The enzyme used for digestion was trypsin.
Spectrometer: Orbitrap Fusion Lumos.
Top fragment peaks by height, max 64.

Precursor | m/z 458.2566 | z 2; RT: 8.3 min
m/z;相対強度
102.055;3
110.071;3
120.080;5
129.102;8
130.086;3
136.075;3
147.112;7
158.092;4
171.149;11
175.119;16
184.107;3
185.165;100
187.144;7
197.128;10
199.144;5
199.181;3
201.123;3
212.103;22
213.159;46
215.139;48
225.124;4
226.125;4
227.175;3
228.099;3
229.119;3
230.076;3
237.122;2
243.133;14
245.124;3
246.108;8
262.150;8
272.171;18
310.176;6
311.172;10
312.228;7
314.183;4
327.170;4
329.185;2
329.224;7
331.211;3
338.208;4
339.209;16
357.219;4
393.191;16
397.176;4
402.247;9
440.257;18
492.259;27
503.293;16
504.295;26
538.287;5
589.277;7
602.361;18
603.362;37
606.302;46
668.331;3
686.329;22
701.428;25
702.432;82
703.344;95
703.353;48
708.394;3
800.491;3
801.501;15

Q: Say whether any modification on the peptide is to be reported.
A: No, none to report.

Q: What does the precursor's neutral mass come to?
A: The calculation (m/z − 1.00728) × 2 returns 914.499 Da.

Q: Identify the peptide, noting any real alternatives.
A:
#1 VLPNVMSR - 0.99

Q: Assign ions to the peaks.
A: 158.09: y1-NH3, 175.12: y1, 185.17: a2, 213.16: b2, 245.12: y2-NH3, 262.15: y2, 311.17: PNV internal, 393.19: y3, 492.26: y4, 589.28: y5-NH3, 606.30: y5, 686.33: y6-NH3, 703.35: y6

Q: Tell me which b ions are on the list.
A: b2.

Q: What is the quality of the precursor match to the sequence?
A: By calculation the m/z is 458.2577, which means an error of -2.3 ppm.

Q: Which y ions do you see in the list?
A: y1, y2, y3, y4, y5 and y6.

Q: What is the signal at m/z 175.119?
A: m/z 175.119 is assigned as y1, that is, the last residue (R), charge 1+.